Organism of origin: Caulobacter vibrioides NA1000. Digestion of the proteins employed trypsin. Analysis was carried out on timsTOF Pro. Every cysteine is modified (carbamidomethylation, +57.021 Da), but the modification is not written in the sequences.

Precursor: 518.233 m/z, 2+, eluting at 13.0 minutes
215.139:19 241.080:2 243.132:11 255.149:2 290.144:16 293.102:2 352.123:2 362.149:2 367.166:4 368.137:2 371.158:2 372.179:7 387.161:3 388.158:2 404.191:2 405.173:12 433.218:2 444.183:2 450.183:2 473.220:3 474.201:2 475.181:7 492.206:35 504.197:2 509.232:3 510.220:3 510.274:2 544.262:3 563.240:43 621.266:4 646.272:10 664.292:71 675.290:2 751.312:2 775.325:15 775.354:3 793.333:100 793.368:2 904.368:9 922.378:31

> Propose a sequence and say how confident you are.
LEETASDDR (99%)

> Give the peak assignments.
290.144 y2, 405.173 y3, 492.206 y4, 563.240 y5, 664.292 y6, 793.333 y7, 922.378 y8, 243.132 b2, 372.179 b3, 473.220 b4, 544.262 b5, 387.161 y3-H2O, 474.201 y4-H2O, 475.181 y4-NH3, 646.272 y6-H2O, 775.325 y7-H2O, 904.368 y8-H2O, 215.139 a2, 509.232 parent-H2O++

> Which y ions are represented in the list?
y2, y3, y4, y5, y6, y7 and y8.

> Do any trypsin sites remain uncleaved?
No.